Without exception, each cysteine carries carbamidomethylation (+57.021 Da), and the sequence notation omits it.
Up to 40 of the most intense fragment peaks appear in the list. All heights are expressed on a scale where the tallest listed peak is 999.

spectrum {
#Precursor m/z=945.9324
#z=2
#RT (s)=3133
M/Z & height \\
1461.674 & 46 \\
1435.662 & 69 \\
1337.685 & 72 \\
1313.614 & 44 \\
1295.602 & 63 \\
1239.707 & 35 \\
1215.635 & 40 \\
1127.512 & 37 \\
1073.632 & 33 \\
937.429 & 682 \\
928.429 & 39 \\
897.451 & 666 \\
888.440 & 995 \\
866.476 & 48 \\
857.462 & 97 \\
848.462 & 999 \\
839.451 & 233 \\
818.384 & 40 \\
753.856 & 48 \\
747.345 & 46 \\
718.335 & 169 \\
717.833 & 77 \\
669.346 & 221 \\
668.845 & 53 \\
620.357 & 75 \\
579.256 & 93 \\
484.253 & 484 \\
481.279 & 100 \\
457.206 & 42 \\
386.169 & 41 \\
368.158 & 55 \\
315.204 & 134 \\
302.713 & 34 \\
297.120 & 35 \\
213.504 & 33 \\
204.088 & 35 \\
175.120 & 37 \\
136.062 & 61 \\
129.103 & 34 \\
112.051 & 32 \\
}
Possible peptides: {"ENAAAPS(+79.97)PVRAPAPS(+79.97)PAK": 0.90}
Mods: phosphorylation on S7 and phosphorylation on S15
Molecular formula: C75H125N23O30P2
Theoretical neutral mass: 1889.8438 Da
Precursor error: +3.4 ppm
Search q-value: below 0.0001
Organism: Homo sapiens
Precursor neutral mass: 1889.850 Da
Peak identities: 315.204 [y3] | 481.279 [y5-98] | 579.256 [y5] | 717.833 [y13(2+)] | 368.158 [b4-18] | 668.845 [y13-98(2+)] | 747.345 [y7] | 457.206 [b5] | 386.169 [b4] | 818.384 [y8] | 297.120 [b3-18] | 129.103 [y1-18]

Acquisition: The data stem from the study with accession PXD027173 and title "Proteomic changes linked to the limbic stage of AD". Material from Homo sapiens was analysed. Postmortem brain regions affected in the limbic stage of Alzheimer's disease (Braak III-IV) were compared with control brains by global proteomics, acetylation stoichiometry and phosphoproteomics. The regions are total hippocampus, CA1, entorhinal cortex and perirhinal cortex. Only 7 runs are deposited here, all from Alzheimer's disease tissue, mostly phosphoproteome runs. Conditions of this sample: material: brain tissue, perirhinal cortex; clinical group: Alzheimer's disease (Braak stage III-IV); extract: Fe(III)-IMAC phosphopeptide enrichment. Proteins were proteolysed with trypsin. Recorded with HCD fragmentation (instrument: Q Exactive HF).